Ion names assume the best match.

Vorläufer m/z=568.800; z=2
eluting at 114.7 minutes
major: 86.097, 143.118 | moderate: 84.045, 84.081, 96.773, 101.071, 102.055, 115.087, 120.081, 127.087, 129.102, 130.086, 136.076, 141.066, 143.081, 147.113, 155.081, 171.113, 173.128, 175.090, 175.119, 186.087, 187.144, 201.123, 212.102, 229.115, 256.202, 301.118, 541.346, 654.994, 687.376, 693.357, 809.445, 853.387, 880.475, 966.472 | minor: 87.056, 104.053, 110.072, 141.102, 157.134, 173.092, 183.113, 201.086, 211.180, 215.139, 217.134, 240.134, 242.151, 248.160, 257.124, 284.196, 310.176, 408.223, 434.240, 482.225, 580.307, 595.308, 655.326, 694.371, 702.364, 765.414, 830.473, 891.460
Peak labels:
147.113  y1 +K
809.445  y6
880.475  y7 +A
186.087  b3 +GGA
257.124  b4 +A
129.102  y1-18
130.086  y1-17
87.056  a2
84.081  K-17 immonium
86.097  L/I immonium
136.076  Y immonium
Ranked matches:
#1 GGAAAD(+57.02)YITIK 35%

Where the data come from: Proteins were proteolysed with trypsin. MS/MS on Q Exactive, fragmentation by HCD.